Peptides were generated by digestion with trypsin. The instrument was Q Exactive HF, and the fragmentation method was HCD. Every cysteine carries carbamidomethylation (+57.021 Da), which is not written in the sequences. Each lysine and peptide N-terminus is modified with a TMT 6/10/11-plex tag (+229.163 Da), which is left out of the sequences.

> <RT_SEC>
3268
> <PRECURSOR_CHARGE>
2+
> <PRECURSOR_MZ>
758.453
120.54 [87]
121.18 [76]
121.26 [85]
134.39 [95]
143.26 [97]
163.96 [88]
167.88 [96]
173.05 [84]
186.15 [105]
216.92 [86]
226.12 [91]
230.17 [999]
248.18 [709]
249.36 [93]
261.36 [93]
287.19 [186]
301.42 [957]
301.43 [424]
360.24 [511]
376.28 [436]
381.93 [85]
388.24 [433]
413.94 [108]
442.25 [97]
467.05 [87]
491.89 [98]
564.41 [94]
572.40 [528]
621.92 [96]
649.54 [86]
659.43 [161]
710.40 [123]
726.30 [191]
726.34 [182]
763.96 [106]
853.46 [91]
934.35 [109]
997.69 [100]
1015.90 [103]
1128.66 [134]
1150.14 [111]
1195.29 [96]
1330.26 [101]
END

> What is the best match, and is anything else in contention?
GTPPQFSPVK [99%]

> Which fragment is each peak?
y1 = 376.28, y3 = 572.40, y4 = 659.43, y8 = 1128.66, b1 = 287.19, b2 = 388.24, b5 = 710.40, a2 = 360.24, tag ion = 230.17

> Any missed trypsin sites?
It has none.